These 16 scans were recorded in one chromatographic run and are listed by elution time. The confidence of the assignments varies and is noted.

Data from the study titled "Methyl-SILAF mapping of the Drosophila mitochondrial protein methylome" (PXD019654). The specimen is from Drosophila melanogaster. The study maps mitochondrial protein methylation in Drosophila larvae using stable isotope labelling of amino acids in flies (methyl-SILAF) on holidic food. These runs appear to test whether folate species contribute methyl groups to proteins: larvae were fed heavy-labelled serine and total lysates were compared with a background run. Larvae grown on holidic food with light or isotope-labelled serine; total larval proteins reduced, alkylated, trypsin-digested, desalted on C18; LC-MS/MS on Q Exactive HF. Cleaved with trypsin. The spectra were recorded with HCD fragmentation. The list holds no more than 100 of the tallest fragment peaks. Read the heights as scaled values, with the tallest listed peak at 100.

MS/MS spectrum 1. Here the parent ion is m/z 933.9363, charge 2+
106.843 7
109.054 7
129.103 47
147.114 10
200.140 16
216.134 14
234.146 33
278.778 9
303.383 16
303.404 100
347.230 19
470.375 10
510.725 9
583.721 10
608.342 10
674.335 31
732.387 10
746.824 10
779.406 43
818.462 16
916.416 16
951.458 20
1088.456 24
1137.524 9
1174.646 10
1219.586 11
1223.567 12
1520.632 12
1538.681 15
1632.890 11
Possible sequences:
  AKEGGGSGSGQGDGGGGGFISK (90%)
PTMs: none; Formula: C75H119N25O31
Interpreted peaks:
147.114  y1
234.146  y2
347.230  y3
608.342  y6
779.406  y9
951.458  y11
1223.567  y14
1538.681  y19
200.140  b2
916.416  b11
1088.456  b13
1520.632  b19
129.103  y1-H2O
216.134  y2-H2O

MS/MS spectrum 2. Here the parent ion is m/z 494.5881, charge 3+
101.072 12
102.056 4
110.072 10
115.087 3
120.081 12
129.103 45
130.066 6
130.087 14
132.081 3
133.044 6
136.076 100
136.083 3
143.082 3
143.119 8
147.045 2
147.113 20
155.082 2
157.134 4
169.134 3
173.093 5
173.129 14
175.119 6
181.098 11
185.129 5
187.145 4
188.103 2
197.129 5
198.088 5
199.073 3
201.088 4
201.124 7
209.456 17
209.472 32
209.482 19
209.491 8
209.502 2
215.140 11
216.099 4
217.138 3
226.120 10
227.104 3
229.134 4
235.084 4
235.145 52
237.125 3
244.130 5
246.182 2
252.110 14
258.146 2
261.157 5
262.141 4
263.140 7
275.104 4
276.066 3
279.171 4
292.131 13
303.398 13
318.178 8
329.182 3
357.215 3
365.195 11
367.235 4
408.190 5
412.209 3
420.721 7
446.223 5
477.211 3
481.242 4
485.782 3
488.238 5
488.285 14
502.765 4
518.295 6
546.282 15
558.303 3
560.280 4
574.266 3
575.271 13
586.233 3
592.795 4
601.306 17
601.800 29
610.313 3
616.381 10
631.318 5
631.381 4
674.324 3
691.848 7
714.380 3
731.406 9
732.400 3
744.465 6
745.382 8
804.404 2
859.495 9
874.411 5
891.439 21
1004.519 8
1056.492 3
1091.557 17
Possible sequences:
  VYQSLC[Carbamidomethyl]DKGLGNK (99%)
PTMs: carbamidomethylation on C6; Formula: C63H104N18O21S
Interpreted peaks:
147.113  y1
261.157  y2
318.178  y3
488.285  y5
616.381  y6
731.406  y7
891.439  y8
446.223  y8²⁺
1004.519  y9
502.765  y9²⁺
1091.557  y10
546.282  y10²⁺
610.313  y11²⁺
691.848  y12²⁺
263.140  b2
129.103  y1-H2O
130.087  y1-NH3
244.130  y2-NH3
714.380  y7-NH3
874.411  y8-NH3
601.306  y11-H2O²⁺
601.800  y11-NH3²⁺
235.145  a2
173.129  internal SL-CO
188.103  internal QS-CO
198.088  internal QS-H2O
201.124  internal SL
216.099  internal QS
276.066  internal C[Carbamidomethyl]D
292.131  internal YQ
329.182  internal QSL
101.072  immonium Q
133.044  immonium C(cam)
136.076  immonium Y
Apparently also in the isolation window: KDLLSANVK (2+), giving y2 246.182, b3 357.215, y5 518.295, y6 631.381, y7 744.465, y8 859.495

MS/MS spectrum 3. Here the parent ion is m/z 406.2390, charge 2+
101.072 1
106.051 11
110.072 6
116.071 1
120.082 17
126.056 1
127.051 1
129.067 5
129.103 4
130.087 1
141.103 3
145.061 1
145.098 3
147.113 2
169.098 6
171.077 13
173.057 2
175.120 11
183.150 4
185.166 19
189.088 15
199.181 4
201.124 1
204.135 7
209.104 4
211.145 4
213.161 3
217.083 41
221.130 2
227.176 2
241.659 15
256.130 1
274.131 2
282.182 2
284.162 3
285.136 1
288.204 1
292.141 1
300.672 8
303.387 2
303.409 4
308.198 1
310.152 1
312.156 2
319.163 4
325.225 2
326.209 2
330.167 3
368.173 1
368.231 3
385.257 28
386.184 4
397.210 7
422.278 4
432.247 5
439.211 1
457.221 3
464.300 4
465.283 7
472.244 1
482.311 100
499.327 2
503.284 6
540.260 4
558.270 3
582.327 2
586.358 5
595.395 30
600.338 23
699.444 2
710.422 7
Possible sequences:
  TDLPPIR (99%)
PTMs: none; Formula: C36H62N10O11
Interpreted peaks:
175.120  y1
288.204  y2
385.257  y3
482.311  y4
241.659  y4²⁺
595.395  y5
710.422  y6
217.083  b2
330.167  b3
368.231  y3-NH3
464.300  y4-H2O
465.283  y4-NH3
312.156  b3-H2O
189.088  a2
183.150  internal LP-CO
211.145  internal LP
308.198  internal LPP

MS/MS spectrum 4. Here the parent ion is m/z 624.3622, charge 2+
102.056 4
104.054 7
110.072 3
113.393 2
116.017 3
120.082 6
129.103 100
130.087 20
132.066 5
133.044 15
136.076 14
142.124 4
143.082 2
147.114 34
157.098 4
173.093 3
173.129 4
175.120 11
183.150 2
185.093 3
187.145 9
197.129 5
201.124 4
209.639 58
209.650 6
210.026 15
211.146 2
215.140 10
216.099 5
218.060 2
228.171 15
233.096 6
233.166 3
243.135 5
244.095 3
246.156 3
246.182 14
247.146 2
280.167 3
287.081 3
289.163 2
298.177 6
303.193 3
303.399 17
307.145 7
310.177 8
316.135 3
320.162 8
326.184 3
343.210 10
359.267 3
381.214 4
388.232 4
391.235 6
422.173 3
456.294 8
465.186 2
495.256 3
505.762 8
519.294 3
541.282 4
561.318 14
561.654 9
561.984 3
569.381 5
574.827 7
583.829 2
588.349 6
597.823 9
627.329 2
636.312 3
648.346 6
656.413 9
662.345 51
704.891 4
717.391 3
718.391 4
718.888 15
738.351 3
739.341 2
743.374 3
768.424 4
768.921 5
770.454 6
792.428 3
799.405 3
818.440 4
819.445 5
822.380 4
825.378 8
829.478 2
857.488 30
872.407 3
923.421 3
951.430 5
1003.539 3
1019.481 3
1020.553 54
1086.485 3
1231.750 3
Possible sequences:
  VKYSNSILPAR (99%)
PTMs: none; Formula: C56H94N16O16
Interpreted peaks:
175.120  y1
246.156  y2
343.210  y3
456.294  y4
569.381  y5
656.413  y6
770.454  y7
857.488  y8
1020.553  y9
574.827  y10²⁺
228.171  b2
391.235  b3
792.428  b7
326.184  y3-NH3
211.146  b2-NH3
136.076  immonium Y

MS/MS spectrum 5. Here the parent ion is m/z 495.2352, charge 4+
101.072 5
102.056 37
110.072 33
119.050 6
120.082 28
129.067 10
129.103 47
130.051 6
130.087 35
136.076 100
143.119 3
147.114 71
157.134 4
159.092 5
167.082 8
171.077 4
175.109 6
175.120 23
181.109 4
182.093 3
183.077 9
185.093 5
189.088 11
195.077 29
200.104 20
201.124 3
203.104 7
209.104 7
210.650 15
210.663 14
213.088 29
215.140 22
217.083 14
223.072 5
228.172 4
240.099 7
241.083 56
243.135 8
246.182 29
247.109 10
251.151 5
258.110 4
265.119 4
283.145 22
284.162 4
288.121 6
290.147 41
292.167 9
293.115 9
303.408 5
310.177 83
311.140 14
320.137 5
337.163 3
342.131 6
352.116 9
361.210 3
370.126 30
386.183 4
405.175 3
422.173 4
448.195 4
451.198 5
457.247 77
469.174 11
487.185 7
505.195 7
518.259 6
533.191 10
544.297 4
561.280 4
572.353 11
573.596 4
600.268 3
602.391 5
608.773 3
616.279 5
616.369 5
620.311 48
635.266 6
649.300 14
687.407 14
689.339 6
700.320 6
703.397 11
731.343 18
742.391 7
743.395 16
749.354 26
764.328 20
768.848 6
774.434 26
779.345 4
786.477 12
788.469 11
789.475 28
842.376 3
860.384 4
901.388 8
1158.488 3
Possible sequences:
  LEQAHLQQEHDMLDDR (90%)
PTMs: none; Formula: C81H128N26O30S
Interpreted peaks:
175.120  y1
290.147  y2
405.175  y3
518.259  y4
649.300  y5
764.328  y6
901.388  y7
451.198  y7²⁺
1158.488  y9
700.320  y11²⁺
768.848  y12²⁺
243.135  b2
635.266  y10-NH3²⁺
561.280  b5-H2O
215.140  a2
101.072  immonium Q
102.056  immonium E
110.072  immonium H
Apparently also in the isolation window: AQWLKDVK (2+), giving y1 147.114, b2 200.104, y2 246.182, y3 361.210, b3 386.183, y5 602.391, b6 742.391, y6 788.469

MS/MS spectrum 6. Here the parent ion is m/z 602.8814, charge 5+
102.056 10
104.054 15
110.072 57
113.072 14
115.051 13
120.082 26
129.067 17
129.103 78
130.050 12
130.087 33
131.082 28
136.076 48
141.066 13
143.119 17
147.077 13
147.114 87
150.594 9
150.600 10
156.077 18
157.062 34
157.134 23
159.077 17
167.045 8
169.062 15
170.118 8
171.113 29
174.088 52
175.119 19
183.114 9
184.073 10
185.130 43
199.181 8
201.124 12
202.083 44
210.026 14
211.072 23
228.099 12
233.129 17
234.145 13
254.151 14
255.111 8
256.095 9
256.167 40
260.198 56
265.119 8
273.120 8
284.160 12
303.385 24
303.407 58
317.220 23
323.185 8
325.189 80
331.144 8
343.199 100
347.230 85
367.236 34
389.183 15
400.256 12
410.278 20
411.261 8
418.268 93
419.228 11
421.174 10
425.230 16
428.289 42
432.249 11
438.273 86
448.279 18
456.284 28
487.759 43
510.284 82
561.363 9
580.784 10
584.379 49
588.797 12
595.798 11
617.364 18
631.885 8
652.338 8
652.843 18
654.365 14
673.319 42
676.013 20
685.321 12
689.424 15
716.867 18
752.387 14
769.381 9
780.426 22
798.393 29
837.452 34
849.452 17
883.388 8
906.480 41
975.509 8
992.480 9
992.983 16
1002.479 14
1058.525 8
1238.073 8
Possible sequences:
  NSAGMDEHGKPYQYEITDHGYGKDAVK (99%)
PTMs: none; Formula: C130H192N36O45S
Interpreted peaks:
147.114  y1
317.220  y3
432.249  y4
617.364  y6
780.426  y7
837.452  y8
419.228  y8²⁺
487.759  y9²⁺
595.798  y11²⁺
652.338  y12²⁺
716.867  y13²⁺
798.393  y14²⁺
992.480  y17²⁺
769.381  y20³⁺
202.083  b2
273.120  b3
129.103  y1-H2O
130.087  y1-NH3
150.600  y3-NH3²⁺
184.073  b2-H2O
255.111  b3-H2O
256.095  b3-NH3
174.088  a2
323.185  internal HGK
389.183  internal PYQ
421.174  internal QYE
102.056  immonium E
104.054  immonium M
110.072  immonium H
136.076  immonium Y
992.983  y17²⁺ iso1

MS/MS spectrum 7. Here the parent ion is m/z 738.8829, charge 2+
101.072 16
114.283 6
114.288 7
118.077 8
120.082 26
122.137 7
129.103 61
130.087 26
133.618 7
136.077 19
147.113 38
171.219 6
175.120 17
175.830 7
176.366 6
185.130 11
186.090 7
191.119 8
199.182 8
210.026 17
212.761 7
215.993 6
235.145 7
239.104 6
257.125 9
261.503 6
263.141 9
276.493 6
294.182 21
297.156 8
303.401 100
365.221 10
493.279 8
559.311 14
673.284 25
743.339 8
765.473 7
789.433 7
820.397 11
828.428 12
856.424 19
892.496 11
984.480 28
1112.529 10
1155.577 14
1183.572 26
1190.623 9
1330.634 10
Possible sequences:
  LDRDENIQQAFK (99%)
PTMs: none; Formula: C63H101N19O22
Interpreted peaks:
147.113  y1
294.182  y2
365.221  y3
493.279  y4
743.339  b6
856.424  b7
984.480  b8
1112.529  b9
1183.572  b10
1330.634  b11
129.103  y1-H2O
130.087  y1-NH3
828.428  a7
1155.577  a10
101.072  immonium Q
120.082  immonium F

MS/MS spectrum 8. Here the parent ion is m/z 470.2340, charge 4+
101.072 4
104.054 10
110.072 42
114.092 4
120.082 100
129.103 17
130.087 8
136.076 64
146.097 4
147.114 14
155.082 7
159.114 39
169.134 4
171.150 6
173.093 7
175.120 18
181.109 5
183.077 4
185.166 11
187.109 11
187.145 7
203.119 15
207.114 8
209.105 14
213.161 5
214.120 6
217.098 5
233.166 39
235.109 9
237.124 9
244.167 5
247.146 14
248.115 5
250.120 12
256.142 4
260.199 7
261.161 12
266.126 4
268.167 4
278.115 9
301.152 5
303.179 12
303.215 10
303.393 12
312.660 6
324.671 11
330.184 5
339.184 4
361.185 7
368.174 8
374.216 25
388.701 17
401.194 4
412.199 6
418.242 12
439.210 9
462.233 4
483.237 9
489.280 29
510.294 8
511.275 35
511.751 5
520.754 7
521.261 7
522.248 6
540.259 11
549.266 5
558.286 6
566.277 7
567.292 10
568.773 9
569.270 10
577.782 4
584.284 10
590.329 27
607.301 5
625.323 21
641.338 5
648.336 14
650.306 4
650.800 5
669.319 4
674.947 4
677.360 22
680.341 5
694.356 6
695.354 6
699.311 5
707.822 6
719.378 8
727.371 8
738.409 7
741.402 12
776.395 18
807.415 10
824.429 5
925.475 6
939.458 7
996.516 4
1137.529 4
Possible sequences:
  IFSVNYNTYGAHHAGAR (99%)
PTMs: none; Formula: C84H120N26O24
Interpreted peaks:
175.120  y1
303.179  y3
374.216  y4
511.275  y5
256.142  y5²⁺
648.336  y6
324.671  y6²⁺
719.378  y7
776.395  y8
388.701  y8²⁺
520.754  y10²⁺
577.782  y11²⁺
261.161  b2
939.458  b8
511.751  y10-H2O²⁺
1137.529  y11-NH3
568.773  y11-H2O²⁺
569.270  y11-NH3²⁺
650.306  y12-H2O²⁺
650.800  y12-NH3²⁺
707.822  y13-NH3²⁺
330.184  b3-H2O
233.166  a2
159.114  internal SV-CO
181.109  internal AH-CO
187.109  internal SV
207.114  internal FS-CO
209.105  internal AH
214.120  internal VN
217.098  internal FS-H2O
235.109  internal FS
250.120  internal NY-CO
266.126  internal GAH
278.115  internal NY
301.152  internal SVN
110.072  immonium H
120.082  immonium F
136.076  immonium Y
521.261  y10²⁺ iso1

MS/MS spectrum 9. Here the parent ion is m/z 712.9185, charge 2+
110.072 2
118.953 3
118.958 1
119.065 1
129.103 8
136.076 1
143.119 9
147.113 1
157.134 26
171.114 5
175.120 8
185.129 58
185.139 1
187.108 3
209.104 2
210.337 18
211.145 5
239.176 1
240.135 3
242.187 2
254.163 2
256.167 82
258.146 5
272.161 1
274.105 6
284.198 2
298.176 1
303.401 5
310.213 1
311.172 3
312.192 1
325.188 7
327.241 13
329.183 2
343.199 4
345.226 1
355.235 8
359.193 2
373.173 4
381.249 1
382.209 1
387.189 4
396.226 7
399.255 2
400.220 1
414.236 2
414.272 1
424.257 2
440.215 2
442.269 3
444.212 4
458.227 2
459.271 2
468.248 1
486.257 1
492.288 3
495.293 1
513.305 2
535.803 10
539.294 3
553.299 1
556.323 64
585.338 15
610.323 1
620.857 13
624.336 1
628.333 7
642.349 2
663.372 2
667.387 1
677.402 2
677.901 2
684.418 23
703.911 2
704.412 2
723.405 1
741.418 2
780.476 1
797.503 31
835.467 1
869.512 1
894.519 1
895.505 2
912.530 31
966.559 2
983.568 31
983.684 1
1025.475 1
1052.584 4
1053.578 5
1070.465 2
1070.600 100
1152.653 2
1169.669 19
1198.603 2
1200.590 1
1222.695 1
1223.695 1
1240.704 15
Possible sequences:
  ALAVSADLKPNGIR (99%)
PTMs: none; Formula: C62H109N19O19
Interpreted peaks:
175.120  y1
345.226  y3
459.271  y4
556.323  y5
684.418  y6
797.503  y7
399.255  y7²⁺
912.530  y8
983.568  y9
492.288  y9²⁺
1070.600  y10
535.803  y10²⁺
1169.669  y11
585.338  y11²⁺
1240.704  y12
620.857  y12²⁺
677.402  y13²⁺
185.129  b2
256.167  b3
355.235  b4
442.269  b5
513.305  b6
628.333  b7
741.418  b8
869.512  b9
966.559  b10
539.294  y5-NH3
667.387  y6-NH3
780.476  y7-NH3
894.519  y8-H2O
895.505  y8-NH3
1052.584  y10-H2O
1053.578  y10-NH3
1152.653  y11-NH3
1222.695  y12-H2O
424.257  b5-H2O
495.293  b6-H2O
610.323  b7-H2O
723.405  b8-H2O
157.134  a2
327.241  a4
414.272  a5
703.911  p-H2O²⁺
143.119  internal AV-CO
171.114  internal AV
187.108  internal VS
240.135  internal AVS-H2O
242.187  internal LK
258.146  internal AVS
274.105  internal SAD
284.198  internal LAV
329.183  internal AVSA
373.173  internal VSAD
382.209  internal PNGI
387.189  internal SADL
677.901  y13²⁺ iso1
704.412  p-H2O²⁺ iso1
1223.695  y12-H2O iso1

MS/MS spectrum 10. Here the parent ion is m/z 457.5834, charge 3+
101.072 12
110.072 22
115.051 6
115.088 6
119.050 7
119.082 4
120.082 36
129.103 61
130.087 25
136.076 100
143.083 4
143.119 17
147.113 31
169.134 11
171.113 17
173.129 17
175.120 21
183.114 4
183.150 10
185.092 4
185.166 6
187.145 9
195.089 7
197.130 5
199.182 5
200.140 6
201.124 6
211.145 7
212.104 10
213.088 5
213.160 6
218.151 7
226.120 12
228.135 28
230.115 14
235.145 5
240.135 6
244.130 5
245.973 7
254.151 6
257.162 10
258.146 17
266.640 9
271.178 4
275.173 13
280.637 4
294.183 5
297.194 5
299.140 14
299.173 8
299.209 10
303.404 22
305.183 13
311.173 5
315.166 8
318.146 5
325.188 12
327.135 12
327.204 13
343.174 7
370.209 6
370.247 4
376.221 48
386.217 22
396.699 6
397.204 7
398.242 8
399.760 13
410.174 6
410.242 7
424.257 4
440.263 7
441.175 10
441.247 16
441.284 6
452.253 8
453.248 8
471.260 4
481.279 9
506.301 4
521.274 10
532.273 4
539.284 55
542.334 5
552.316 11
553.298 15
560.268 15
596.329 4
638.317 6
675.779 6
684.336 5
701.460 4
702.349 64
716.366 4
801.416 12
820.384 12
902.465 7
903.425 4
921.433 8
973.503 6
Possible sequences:
  GGLVAATVYYTQK (99%)
PTMs: none; Formula: C63H99N15O19
Interpreted peaks:
147.113  y1
275.173  y2
376.221  y3
539.284  y4
702.349  y5
801.416  y6
902.465  y7
973.503  y8
115.051  b2
228.135  b3
327.204  b4
398.242  b5
129.103  y1-H2O
130.087  y1-NH3
257.162  y2-H2O
258.146  y2-NH3
521.274  y4-H2O
684.336  y5-H2O
552.316  b7-H2O
200.140  a3
299.209  a4
370.247  a5
226.120  internal AAT-H2O
244.130  internal AAT
101.072  immonium Q
136.076  immonium Y

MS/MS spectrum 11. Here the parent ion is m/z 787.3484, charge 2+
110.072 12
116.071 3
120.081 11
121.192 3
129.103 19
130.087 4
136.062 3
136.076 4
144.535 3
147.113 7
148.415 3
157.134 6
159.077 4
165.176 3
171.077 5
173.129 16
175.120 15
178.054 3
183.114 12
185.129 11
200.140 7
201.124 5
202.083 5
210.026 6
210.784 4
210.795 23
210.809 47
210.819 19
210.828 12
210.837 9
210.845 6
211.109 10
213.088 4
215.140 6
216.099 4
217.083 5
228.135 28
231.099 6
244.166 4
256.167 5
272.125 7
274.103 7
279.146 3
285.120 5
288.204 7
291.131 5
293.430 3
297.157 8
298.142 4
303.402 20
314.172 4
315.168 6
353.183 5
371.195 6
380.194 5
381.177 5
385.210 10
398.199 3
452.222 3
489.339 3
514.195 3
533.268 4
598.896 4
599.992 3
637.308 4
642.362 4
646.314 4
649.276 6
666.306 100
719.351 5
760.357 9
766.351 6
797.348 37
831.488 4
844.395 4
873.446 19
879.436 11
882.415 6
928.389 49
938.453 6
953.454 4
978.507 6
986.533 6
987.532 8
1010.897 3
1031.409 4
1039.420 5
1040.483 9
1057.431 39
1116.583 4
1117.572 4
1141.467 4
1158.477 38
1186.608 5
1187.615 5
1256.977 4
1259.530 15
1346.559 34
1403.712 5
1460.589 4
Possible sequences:
  LNSTTEMMPC[Carbamidomethyl]SFR (99%)
PTMs: carbamidomethylation on C10; Formula: C64H104N18O22S3
Interpreted peaks:
175.120  y1
666.306  y5
797.348  y6
928.389  y7
1057.431  y8
1158.477  y9
1259.530  y10
1346.559  y11
228.135  b2
315.168  b3
649.276  y5-NH3
1039.420  y8-H2O
211.109  b2-NH3
297.157  b3-H2O
298.142  b3-NH3
200.140  a2
202.083  internal NS
213.088  internal TE-H2O
231.099  internal TE
120.081  immonium F

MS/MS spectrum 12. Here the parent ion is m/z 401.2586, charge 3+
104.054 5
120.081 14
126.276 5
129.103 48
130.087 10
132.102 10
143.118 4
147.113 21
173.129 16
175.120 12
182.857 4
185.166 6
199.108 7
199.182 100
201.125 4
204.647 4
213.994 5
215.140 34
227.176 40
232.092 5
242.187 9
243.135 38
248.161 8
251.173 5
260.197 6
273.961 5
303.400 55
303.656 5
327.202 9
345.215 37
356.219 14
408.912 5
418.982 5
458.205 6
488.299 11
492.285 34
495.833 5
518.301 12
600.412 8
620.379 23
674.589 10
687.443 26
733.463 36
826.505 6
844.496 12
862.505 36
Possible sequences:
  ILLEIKFPTK (99%)
PTMs: none; Formula: C59H100N12O14
Interpreted peaks:
147.113  y1
248.161  y2
345.215  y3
492.285  y4
620.379  y5
733.463  y6
862.505  y7
488.299  y8²⁺
227.176  b2
129.103  y1-H2O
130.087  y1-NH3
327.202  y3-H2O
844.496  y7-H2O
199.182  a2
199.108  internal PT
215.140  internal LE-CO
242.187  internal IK
243.135  internal LE
356.219  internal LLE
518.301  internal EIKF
120.081  immonium F

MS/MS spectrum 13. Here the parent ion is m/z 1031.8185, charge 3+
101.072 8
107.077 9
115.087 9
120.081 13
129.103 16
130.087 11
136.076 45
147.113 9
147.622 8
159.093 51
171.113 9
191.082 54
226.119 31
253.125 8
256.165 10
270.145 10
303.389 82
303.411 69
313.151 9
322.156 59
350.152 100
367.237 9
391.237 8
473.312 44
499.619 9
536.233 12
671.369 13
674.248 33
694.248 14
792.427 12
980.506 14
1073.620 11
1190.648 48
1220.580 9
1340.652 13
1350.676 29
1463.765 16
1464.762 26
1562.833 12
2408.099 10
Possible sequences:
  YWWC[Carbamidomethyl]ESSTSTATAVLC[Carbamidomethyl]PLSTGFDPTKK (90%)
PTMs: carbamidomethylation on C4 and carbamidomethylation on C16; Formula: C138H205N33O44S2
Interpreted peaks:
147.113  y1
473.312  y4
792.427  y7
980.506  y9
1190.648  y11
1350.676  y12
1463.765  y13
1562.833  y14
350.152  b2
536.233  b3
129.103  y1-H2O
130.087  y1-NH3
322.156  a2
171.113  internal AV
120.081  immonium F
136.076  immonium Y
159.093  immonium W
1464.762  y13 iso1

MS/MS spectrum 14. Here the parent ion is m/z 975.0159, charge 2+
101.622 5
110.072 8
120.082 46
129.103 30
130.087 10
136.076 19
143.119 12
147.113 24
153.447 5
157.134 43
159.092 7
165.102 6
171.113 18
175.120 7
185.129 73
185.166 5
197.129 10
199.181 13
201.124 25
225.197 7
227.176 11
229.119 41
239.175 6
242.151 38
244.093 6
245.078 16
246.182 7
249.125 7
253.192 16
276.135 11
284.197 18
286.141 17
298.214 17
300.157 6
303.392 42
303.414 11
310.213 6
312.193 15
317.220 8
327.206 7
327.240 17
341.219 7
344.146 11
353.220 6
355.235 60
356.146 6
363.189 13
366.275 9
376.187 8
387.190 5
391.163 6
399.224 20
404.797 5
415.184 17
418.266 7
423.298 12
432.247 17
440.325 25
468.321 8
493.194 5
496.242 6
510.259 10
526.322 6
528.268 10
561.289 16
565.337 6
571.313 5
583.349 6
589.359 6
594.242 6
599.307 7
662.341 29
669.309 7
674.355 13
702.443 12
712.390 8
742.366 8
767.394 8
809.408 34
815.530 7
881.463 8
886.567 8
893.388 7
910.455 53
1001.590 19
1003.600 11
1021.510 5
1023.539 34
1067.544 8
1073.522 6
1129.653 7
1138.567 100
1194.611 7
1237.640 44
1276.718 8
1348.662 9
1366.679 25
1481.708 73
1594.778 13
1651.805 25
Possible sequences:
  ALLGLDEVDLTFTEDAVK (99%)
PTMs: none; Formula: C87H141N19O31
Interpreted peaks:
147.113  y1
246.182  y2
317.220  y3
432.247  y4
561.289  y5
662.341  y6
809.408  y7
910.455  y8
1023.539  y9
1138.567  y10
1237.640  y11
1366.679  y12
1481.708  y13
1594.778  y14
1651.805  y15
185.129  b2
298.214  b3
355.235  b4
468.321  b5
583.349  b6
712.390  b7
129.103  y1-H2O
130.087  y1-NH3
1348.662  y12-H2O
565.337  b6-H2O
157.134  a2
327.240  a4
440.325  a5
143.119  internal LG-CO
171.113  internal LG
199.181  internal LL-CO
201.124  internal LD-CO
227.176  internal LL
229.119  internal LD
245.078  internal DE
249.125  internal TF
284.197  internal LLG
286.141  internal GLD
344.146  internal DEV
399.224  internal LGLD
415.184  internal GLDE
493.194  internal FTED
120.082  immonium F

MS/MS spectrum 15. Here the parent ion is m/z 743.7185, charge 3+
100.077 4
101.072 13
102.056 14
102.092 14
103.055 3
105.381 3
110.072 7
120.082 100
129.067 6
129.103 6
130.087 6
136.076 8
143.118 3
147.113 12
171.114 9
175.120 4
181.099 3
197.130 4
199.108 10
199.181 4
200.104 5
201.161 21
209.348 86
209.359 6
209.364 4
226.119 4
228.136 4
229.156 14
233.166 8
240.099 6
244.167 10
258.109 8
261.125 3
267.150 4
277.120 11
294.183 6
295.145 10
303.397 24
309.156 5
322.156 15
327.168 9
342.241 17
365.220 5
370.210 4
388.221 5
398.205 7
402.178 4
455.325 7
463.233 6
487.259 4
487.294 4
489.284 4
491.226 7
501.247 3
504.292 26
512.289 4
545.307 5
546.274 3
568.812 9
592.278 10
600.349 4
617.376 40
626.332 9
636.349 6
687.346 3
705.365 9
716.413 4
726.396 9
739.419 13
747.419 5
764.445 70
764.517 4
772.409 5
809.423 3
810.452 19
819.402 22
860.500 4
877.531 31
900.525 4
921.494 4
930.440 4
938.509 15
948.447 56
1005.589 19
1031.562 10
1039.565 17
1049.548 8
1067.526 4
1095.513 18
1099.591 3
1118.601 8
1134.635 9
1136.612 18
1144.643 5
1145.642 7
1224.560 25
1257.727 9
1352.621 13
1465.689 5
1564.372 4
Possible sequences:
  [Gln->pyro-Glu]-QLEHTLNEFEQLFLNSRK (99%)
PTMs: cyclisation to pyroglutamate on the N-terminus; Formula: C100H153N27O31
Interpreted peaks:
147.113  y1
504.292  y4
617.376  y5
764.445  y6
877.531  y7
1005.589  y8
1134.635  y9
491.226  b4
592.278  b5
705.365  b6
819.402  b7
948.447  b8
1095.513  b9
1224.560  b10
1352.621  b11
1465.689  b12
129.103  y1-H2O
130.087  y1-NH3
487.259  y4-NH3
600.349  y5-NH3
747.419  y6-NH3
860.500  y7-NH3
687.346  b6-H2O
930.440  b8-H2O
197.130  a2
463.233  a4
1067.526  a9
228.136  internal LN
240.099  internal EQ-H2O
258.109  internal EQ
277.120  internal EF
101.072  immonium Q
102.056  immonium E
110.072  immonium H
120.082  immonium F

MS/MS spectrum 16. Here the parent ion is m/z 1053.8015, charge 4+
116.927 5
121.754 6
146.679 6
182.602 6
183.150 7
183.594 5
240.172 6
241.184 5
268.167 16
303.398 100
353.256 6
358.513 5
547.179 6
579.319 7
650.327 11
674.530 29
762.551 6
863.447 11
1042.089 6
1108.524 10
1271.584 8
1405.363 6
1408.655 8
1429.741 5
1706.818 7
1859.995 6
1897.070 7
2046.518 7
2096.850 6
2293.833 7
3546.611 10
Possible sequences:
  LPGISETAMIFAGVDVTREPIPVLPTVHYNMGGVPTNYR (60%)
Interpreted peaks:
650.327  y5
863.447  y8
1108.524  y10
1271.584  y11
1408.655  y12
268.167  b3
579.319  b6-H2O
183.150  a2
240.172  a3